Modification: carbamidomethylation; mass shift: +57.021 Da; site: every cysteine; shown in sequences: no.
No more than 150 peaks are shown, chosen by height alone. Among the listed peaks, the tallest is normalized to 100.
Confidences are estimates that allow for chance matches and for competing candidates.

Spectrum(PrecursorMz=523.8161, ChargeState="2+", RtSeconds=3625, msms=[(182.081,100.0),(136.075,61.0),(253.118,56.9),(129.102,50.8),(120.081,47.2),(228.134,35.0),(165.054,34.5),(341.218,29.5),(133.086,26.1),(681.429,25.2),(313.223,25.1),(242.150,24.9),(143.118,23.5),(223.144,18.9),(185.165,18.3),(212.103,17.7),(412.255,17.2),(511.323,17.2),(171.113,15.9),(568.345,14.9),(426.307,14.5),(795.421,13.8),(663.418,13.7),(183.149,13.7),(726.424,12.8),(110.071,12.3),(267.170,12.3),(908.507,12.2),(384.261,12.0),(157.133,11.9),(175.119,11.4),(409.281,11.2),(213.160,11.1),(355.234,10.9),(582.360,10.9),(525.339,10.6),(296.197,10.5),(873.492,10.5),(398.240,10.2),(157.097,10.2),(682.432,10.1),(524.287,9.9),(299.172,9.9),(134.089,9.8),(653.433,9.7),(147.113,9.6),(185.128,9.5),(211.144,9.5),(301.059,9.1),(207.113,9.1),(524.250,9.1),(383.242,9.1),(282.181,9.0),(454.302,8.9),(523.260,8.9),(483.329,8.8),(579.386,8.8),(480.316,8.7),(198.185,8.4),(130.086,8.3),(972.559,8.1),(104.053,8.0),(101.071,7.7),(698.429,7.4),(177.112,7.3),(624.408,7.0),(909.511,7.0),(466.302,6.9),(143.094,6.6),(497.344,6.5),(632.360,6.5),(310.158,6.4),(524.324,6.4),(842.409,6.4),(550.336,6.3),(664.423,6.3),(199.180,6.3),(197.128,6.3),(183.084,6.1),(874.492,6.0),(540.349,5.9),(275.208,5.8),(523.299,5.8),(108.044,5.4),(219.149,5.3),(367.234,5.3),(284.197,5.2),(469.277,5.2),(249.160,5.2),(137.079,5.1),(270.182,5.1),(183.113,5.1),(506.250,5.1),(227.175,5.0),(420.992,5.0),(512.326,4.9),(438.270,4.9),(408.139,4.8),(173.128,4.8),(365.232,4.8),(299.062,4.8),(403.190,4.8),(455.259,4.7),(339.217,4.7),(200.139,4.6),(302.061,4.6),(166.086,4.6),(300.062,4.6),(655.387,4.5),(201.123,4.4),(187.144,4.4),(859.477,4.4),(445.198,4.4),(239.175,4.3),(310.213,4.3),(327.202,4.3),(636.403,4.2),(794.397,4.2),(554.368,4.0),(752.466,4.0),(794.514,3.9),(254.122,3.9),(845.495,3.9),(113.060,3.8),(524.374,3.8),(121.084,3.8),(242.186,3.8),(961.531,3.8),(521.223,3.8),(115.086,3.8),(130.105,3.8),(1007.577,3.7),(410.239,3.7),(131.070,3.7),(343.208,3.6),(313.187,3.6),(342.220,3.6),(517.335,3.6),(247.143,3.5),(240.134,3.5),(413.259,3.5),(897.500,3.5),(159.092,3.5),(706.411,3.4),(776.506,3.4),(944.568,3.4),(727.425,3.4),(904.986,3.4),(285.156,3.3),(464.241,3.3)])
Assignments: a2 = 129.10 | a2+i = 130.11 | imm Y = 136.08 | imm Y+i = 137.08 | b2 = 157.10 | y1 = 182.08 | y1+i = 183.08 | a3 = 200.14 | b3 = 228.13 | internal-GAI = 242.15 | y2 = 253.12 | y2+i = 254.12 | internal-ILG = 284.20 | a4 = 313.22 | b4 = 341.22 | b4+i = 342.22 | internal-GAIL = 355.23 | a5 = 426.31 | b5 = 454.30 | a6 = 483.33 | b6 = 511.32 | b6+i = 512.33 | b7 = 624.41 | a8 = 653.43 | b8-H2O = 663.42 | b8-H2O+i = 664.42 | b8 = 681.43 | b8+i = 682.43 | y7 = 706.41 | b9-H2O = 776.51 | b9 = 794.51
Best hit: VGAILGLGIAY
Estimated confidence: 0.99
Mods: none
Calculated monoisotopic mass: 1045.6172 Da
Precursor mass error: +0.4 ppm
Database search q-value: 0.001
From protein: 26S proteasome non-ATPase regulatory subunit 2 (Rpn1, Q9VW54)
Location: 475-485
Order not fixed by the main ion series: V1-G2

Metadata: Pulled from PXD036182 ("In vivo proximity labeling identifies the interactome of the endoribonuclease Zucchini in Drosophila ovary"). Sample species: Drosophila melanogaster. Ovaries lysed in SDS, acetone precipitated, urea denatured, reduced, alkylated, trypsin digested; biotinylated peptides enriched on streptavidin beads and eluted with acetonitrile/TFA; label-free LC-MS/MS on Orbitrap Eclipse. Recorded for this sample: material: ovary; genotype: transgenic Zucchini-TurboID; treatment: bait: Zucchini-TurboID; extract: streptavidin-enriched biotinylated peptides. Proteolysis: trypsin. Precursors were fragmented using HCD; instrument: Orbitrap Eclipse.